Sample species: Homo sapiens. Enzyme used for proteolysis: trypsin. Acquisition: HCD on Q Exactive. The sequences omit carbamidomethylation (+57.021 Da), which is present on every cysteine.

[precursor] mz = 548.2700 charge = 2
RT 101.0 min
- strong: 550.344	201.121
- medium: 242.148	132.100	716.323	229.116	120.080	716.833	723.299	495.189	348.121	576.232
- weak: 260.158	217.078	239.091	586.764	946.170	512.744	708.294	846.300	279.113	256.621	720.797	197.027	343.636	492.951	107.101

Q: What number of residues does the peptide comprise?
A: It has 9 residues.

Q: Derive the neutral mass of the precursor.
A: In daltons, 1094.525, from (m/z − 1.00728) × 2.

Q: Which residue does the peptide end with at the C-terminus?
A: L/I = leucine or isoleucine.

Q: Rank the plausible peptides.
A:
* DISEMFLQI (99%)

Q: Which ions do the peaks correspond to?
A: y1+ 132.100, y2+ 260.158, b2+ 229.116, b5+ 576.232, b6+ 723.299, y2-H2O+ 242.148, a2+ 201.121, int(SEM) 348.121, int(SEMF) 495.189, imm F 120.080

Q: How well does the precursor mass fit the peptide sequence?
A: Theoretical m/z = 548.2732, thus error = -5.8 ppm.

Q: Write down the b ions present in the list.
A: b2, b5 and b6.